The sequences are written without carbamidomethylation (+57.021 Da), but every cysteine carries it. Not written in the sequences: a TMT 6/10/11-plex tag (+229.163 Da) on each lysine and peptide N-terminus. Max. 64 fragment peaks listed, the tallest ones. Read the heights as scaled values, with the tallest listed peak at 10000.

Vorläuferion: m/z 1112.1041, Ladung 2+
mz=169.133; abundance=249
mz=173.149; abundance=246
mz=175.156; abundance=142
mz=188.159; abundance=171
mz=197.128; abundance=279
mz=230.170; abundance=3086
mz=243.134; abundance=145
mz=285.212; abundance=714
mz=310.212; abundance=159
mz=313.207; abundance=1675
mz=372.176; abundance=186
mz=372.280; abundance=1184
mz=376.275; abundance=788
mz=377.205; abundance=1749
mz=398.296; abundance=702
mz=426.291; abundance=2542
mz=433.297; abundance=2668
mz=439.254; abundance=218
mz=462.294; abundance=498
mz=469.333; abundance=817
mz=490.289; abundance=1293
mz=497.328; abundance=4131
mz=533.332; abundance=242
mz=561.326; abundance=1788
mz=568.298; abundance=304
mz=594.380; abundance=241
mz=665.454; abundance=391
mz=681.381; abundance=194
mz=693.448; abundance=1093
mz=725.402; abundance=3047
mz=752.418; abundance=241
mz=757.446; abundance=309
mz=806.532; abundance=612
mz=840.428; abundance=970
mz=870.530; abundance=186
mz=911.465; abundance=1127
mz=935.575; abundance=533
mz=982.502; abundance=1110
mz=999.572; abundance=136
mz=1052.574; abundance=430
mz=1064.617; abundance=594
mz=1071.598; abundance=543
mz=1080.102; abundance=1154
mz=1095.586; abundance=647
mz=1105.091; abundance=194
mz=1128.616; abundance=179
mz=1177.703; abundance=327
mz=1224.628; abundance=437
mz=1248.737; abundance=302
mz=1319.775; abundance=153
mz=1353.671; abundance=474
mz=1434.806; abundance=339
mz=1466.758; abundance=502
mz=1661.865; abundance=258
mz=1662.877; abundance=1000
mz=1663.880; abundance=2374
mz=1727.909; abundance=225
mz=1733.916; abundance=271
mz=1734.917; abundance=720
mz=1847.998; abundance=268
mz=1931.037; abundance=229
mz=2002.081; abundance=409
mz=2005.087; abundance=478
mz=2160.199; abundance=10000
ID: M[+15.9949]IAPVLEELAADYEGK
ID confidence: 99%
Precursor error: +1.2 ppm | Backbone bonds with an ion: 14 of 15 | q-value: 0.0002 | Residues the ladder does not order: P4-V5
Identified fragments: cleaved tag (230.170), int. PVL (310.212), int. LEE (372.176), y1 (376.275), b1 (377.205), b2-CH4SO (426.291), y2 (433.297), int. PVLE (439.254), a2 (462.294), b2 (490.289), b3-CH4SO (497.328), a3 (533.332), b3 (561.326), int. PVLEE (568.298), b4-CH4SO (594.380), int. PVLEEL (681.381), b5-CH4SO (693.448), y4 (725.402), b5 (757.446), b6-CH4SO (806.532), y5 (840.428), b6 (870.530), y6 (911.465), b7-CH4SO (935.575), y7 (982.502), b7 (999.572), b8-CH4SO (1064.617), precursor-CH4SO 2+ (1080.102), y8 (1095.586), b8 (1128.616), b9-CH4SO (1177.703), y9 (1224.628), b10-CH4SO (1248.737), b11-CH4SO (1319.775), y10 (1353.671), b12-CH4SO (1434.806), y11 (1466.758), b13 (1661.865), y13 (1662.877), y14 (1733.916)

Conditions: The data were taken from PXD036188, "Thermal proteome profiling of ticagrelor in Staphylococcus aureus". organism=Staphylococcus aureus. Conditions of this sample: tmt mix: ticagrelor doses and temperatures (2D thermal proteome profiling). The proteins were cleaved with trypsin. Note that the instrument was Q Exactive.